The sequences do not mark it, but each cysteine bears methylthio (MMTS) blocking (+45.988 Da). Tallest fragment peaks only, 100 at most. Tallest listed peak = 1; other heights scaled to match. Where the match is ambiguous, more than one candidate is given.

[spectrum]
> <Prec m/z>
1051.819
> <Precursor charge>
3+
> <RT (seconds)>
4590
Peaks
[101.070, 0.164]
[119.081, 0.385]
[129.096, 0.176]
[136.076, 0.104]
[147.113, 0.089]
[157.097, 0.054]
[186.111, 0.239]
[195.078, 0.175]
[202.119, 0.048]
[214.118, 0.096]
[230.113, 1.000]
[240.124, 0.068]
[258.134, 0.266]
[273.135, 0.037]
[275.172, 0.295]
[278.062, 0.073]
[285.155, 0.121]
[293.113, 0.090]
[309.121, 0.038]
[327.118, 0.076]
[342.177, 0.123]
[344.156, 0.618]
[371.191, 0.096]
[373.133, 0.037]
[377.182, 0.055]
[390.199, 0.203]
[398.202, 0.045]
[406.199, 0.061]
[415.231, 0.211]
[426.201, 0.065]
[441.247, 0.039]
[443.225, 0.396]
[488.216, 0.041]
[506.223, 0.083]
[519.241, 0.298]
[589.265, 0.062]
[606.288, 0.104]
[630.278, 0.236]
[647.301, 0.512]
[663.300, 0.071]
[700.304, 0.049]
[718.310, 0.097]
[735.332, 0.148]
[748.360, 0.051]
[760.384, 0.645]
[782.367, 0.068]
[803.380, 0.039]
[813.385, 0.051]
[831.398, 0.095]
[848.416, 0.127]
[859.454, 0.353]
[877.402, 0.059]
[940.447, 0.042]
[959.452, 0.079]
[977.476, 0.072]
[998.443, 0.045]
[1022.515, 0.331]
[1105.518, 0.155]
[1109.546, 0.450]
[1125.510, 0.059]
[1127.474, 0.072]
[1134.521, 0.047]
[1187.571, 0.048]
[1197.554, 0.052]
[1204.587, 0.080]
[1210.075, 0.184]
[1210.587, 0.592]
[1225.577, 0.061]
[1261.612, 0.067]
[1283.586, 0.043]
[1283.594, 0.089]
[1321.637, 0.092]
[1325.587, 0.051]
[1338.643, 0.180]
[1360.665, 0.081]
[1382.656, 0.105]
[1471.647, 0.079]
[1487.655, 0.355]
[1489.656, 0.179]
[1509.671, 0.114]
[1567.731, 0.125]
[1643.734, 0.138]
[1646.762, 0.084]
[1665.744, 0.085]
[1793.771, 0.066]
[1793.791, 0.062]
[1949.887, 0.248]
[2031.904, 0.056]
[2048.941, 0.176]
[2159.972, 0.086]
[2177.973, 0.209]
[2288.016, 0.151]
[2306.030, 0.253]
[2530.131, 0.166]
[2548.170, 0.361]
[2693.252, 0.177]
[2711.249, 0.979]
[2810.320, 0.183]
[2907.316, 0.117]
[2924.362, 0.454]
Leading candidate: none found
Observed mass: 3152.435 Da

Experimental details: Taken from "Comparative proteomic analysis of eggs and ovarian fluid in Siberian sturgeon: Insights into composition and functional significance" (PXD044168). The sample was obtained from Acipenser baerii. Comparative proteomic study of eggs and ovarian fluid collected from the same five hormonally stimulated Siberian sturgeon females in the spawning season. The aim was to characterise the protein composition of both materials and identify differentially abundant proteins and their functions. Protease for the digest: trypsin. Note that the instrument was Orbitrap Exploris 480.